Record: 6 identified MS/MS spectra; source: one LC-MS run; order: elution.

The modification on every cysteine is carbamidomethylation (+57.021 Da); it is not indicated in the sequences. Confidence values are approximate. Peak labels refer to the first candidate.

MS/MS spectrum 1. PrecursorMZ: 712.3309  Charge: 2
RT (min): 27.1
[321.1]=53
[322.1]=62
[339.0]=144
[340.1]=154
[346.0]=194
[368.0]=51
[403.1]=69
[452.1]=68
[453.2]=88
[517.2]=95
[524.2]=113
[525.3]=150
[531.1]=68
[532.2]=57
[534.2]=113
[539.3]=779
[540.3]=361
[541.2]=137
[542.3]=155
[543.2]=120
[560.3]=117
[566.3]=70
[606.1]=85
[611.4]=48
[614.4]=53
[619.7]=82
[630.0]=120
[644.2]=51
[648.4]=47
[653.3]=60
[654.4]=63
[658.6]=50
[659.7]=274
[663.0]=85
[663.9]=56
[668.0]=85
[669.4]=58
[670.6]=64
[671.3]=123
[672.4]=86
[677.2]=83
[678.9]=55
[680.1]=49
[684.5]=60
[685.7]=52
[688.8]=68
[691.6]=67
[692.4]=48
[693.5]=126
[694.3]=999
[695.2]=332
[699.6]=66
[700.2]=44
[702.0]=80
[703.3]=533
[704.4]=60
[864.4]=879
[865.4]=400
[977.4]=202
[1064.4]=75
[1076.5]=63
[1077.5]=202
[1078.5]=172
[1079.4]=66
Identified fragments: 403.1 y5 | 566.3 y6 +Y | 653.3 y7 +S | 864.4 y9 +PN | 977.4 y10 +L | 1064.4 y11 +S | 619.7 y13²⁺ +SS | 560.3 b6 | 1078.5 b11 | 542.3 b6-H2O | 703.3 precursor-H2O²⁺ | 865.4 y9 iso1 | 1079.4 b11 iso1
First choice: ANSSSLPNSYGGGGR
ID confidence: 0.99
Theoretical neutral mass: 1422.6488 Da

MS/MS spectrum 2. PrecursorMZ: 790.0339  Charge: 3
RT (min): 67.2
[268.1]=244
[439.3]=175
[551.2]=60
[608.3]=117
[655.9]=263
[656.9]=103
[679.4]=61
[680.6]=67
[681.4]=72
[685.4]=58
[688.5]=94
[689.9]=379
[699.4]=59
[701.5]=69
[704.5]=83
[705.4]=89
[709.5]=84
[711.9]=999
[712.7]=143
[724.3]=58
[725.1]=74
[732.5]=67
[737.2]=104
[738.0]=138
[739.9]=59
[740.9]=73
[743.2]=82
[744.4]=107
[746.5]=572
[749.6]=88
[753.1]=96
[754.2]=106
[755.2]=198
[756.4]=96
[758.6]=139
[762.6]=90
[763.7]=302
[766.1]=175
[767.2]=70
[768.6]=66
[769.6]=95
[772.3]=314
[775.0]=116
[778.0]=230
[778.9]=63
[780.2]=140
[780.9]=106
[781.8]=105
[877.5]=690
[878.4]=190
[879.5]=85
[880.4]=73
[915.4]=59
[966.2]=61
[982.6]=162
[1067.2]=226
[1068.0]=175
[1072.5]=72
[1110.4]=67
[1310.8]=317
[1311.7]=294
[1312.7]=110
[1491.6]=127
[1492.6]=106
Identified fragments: 551.2 y5 | 780.2 y8 +GAT | 877.5 y9 +P | 439.3 y9²⁺ | 755.2 y15²⁺ | 982.6 y20²⁺ | 744.4 b7 | 689.9 b13²⁺ | 1491.6 b14 +I | 746.5 b14²⁺ | 705.4 y7-H2O | 1072.5 y11-NH3 | 737.2 b14-H2O²⁺ | 878.4 y9 iso1 | 1492.6 b14 iso1
First choice: EQFPGANDFGSEVIPGATSTGMR
ID confidence: 0.90
Theoretical neutral mass: 2367.0801 Da

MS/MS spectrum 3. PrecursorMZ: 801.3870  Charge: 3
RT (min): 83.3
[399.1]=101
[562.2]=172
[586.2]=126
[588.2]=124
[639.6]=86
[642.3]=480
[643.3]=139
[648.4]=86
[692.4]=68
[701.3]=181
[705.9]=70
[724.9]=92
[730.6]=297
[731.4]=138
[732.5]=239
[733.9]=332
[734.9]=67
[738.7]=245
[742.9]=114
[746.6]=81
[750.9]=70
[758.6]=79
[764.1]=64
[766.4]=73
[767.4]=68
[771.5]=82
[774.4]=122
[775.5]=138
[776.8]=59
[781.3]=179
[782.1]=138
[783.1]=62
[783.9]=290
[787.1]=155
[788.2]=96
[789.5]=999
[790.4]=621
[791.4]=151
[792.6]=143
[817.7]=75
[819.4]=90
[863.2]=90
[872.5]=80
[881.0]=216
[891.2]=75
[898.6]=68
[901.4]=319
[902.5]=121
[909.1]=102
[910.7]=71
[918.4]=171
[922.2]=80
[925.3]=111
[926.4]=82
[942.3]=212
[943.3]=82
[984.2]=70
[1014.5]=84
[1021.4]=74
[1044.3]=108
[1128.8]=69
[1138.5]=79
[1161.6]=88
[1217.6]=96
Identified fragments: 642.3 y5 | 918.4 y7 +LY | 909.1 y16²⁺ | 586.2 b5 | 942.3 b8 +NEL | 1138.5 b10 +PV | 692.4 b13²⁺ +SAS | 742.9 b14²⁺ +T | 881.0 b16²⁺ +LY | 1128.8 b20²⁺ | 901.4 y7-NH3 | 925.3 b8-NH3 | 1021.4 b9-H2O | 733.9 b14-H2O²⁺ | 643.3 y5 iso1 | 902.5 y7-NH3 iso1 | 926.4 b8-NH3 iso1 | 943.3 b8 iso1
First choice: GNPMWNELPVSASTLYPWDPK
ID confidence: 0.90
Theoretical neutral mass: 2401.1413 Da

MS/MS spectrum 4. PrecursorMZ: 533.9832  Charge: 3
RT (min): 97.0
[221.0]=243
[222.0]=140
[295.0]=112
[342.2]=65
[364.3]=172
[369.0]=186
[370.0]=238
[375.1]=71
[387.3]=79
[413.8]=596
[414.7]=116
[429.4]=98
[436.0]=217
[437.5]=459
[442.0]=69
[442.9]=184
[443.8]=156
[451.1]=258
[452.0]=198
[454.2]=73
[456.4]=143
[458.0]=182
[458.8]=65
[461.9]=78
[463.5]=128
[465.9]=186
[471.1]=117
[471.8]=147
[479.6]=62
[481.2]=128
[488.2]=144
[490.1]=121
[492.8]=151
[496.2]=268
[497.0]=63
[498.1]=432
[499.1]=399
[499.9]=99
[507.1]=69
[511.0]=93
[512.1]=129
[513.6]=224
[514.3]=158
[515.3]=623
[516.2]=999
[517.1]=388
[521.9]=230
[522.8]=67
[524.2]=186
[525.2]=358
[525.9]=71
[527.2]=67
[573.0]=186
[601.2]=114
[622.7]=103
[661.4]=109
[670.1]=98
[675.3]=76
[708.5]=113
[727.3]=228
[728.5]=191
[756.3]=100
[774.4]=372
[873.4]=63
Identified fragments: 456.4 y4 | 364.3 y7²⁺ +GDV | 413.8 y8²⁺ +V | 463.5 y9²⁺ +V | 675.3 b6 | 774.4 b7 +V | 873.4 b8 +V | 437.5 b8²⁺ | 465.9 b9²⁺ +G | 573.0 b11²⁺ +DV | 622.7 b12²⁺ +V | 727.3 y7 or b14²⁺
First choice: VSIFDLVVGDVVPLK
ID confidence: 0.90
Theoretical neutral mass: 1598.9283 Da

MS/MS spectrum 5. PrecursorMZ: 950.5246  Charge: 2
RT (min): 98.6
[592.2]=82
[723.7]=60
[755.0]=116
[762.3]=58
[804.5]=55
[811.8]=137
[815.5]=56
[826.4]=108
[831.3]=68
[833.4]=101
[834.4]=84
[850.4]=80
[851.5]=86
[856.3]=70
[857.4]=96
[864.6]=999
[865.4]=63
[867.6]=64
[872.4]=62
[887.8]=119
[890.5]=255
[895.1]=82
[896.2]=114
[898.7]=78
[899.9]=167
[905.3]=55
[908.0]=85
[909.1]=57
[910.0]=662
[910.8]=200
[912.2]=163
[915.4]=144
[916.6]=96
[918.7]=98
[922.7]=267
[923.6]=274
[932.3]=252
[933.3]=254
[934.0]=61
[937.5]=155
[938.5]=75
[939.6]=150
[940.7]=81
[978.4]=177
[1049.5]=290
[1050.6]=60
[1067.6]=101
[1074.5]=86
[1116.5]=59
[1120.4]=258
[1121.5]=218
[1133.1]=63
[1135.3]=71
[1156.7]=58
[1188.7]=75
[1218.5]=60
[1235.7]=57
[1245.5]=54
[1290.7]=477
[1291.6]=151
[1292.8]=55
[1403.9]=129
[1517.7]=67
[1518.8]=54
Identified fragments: 831.3 y7 | 978.4 y8 +F | 1049.5 y9 +A | 1120.4 y10 +A | 1290.7 y12 +GL | 1403.9 y13 +I | 1517.7 y14 +N | 864.6 y16²⁺ +PI | 899.9 y17²⁺ +A | 851.5 b9 | 922.7 b10 +A | 592.2 b6-H2O | 762.3 b8-H2O | 833.4 b9-H2O | 1156.7 a12 | 1050.6 y9 iso1 | 1121.5 y10 iso1 | 1291.6 y12 iso1 | 1518.8 y14 iso1
First choice: TAPINIGLAAFDLLDDIK
ID confidence: 0.99
Theoretical neutral mass: 1899.0353 Da

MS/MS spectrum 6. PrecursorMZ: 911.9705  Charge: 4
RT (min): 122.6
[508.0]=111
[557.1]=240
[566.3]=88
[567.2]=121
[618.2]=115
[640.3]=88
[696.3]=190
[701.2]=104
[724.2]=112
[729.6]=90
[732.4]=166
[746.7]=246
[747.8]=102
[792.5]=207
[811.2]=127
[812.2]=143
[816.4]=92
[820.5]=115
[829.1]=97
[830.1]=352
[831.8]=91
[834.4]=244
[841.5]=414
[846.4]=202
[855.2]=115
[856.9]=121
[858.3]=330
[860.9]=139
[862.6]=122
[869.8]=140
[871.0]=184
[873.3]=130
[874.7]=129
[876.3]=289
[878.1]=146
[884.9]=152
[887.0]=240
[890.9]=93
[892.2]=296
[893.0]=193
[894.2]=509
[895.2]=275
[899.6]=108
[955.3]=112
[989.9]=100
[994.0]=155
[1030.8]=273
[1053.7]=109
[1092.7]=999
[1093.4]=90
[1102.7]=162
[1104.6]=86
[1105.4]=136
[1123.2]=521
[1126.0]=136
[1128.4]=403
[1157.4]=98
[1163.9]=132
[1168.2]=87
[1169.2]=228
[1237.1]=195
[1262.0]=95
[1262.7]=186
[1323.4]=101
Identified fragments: 618.2 y5 | 1262.7 y11 | 1092.7 y20²⁺ | 1128.4 y21²⁺ +A | 1163.9 y22²⁺ +A | 1262.0 y24²⁺ +PV | 557.1 b5 | 830.1 b17²⁺ | 1105.4 b11-H2O
First choice: [Acetyl]-AEENAPVEVAAPVAAPTPVLGEPMDLMTALQLVMK
ID confidence: 0.90
Theoretical neutral mass: 3643.8551 Da

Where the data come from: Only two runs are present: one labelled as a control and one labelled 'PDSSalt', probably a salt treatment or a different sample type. Protease for the digest: trypsin. Fragmentation was carried out by CID. Fragments were measured at unit resolution, so match them within 0.5 m/z.